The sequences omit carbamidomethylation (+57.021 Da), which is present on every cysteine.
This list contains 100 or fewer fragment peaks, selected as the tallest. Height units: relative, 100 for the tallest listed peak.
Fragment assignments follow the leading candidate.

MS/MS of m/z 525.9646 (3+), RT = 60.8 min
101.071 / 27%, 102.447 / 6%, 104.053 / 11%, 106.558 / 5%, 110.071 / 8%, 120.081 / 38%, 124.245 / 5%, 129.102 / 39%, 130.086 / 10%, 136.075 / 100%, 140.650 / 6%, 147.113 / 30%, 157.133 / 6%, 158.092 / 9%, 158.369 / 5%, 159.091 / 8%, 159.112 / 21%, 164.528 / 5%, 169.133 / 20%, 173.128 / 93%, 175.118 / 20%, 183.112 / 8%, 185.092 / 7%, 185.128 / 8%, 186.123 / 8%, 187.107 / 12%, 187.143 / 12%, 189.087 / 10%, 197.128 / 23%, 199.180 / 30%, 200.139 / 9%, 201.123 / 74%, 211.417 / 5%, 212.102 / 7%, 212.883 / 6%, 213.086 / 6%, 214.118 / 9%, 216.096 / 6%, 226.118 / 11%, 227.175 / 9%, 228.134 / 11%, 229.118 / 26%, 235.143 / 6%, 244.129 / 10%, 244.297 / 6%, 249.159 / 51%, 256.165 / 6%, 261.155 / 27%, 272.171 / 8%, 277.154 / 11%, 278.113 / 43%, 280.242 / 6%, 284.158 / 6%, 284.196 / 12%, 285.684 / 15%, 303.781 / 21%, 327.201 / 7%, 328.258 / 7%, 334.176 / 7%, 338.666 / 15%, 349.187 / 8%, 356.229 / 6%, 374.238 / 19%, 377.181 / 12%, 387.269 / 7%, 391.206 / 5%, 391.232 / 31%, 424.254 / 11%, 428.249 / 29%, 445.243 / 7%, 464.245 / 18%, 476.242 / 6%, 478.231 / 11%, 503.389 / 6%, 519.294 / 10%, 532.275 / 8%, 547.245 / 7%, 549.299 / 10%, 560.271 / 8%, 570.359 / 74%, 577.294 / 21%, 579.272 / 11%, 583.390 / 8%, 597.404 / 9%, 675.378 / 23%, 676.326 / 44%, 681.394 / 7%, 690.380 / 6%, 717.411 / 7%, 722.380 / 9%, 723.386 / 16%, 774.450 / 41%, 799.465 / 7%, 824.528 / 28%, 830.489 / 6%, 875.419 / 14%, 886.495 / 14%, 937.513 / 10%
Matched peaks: 147.113 is y1; 261.155 is y2; 374.238 is y3; 570.359 is y5; 285.684 is y5 2+; 799.465 is y7; 886.495 is y8; 201.123 is b2; 478.231 is b4; 577.294 is b5; 690.380 is b6; 129.102 is y1-H2O; 130.086 is y1-NH3; 244.129 is y2-NH3; 356.229 is y3-H2O; 681.394 is y6-NH3; 391.232 is y7-H2O 2+; 183.112 is b2-H2O; 560.271 is b5-NH3; 173.128 is a2; 549.299 is a5; 327.201 is internal-NVL; 377.181 is internal-YNV; 424.254 is internal-PVLN; 101.071 is immonium Q; 136.075 is immonium Y
Ranking: {"SLYNVLSTQPVLNK": "99%"}
Mods: none; Elemental formula: C71H118N18O22; Matched intensity: 42%; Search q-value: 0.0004

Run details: organism=Actinia fragacea. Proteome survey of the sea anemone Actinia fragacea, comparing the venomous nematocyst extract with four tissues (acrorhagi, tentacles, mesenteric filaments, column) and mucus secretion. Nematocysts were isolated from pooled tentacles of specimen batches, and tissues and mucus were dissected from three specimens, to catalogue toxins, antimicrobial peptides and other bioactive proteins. Sample conditions: material: nematocysts; extract: SDT buffer protein extract, trypsin digest. Digestion of the proteins employed trypsin. Measured on Q Exactive HF.